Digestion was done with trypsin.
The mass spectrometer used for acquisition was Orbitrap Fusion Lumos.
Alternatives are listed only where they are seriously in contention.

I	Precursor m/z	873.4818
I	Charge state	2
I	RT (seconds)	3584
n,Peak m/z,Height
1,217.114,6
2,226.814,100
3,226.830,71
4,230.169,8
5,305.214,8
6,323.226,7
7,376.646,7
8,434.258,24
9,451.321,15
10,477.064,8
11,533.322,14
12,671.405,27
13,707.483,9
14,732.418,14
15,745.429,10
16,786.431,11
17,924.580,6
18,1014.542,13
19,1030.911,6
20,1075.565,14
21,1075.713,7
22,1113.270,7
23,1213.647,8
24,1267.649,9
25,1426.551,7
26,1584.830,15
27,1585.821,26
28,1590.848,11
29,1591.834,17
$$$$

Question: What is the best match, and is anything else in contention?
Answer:
  (tmtpro)-EVGAALDDGYK(tmtpro)	0.99

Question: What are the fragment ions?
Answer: 305.214 = cleaved tag, 434.258 = b1+, 451.321 = y1+, 533.322 = b2+, 671.405 = y3+, 732.418 = b5+, 786.431 = y4+, 1014.542 = y6+, 1075.565 = b8+, 1213.647 = y9+

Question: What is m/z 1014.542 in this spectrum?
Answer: Peak m/z 1014.542 -> y6+: the last 6 residues (LDDGYK), charge 1+.

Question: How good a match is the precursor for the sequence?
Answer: Expected m/z 873.4819; deviation -0.1 ppm.

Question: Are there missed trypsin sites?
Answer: There are none.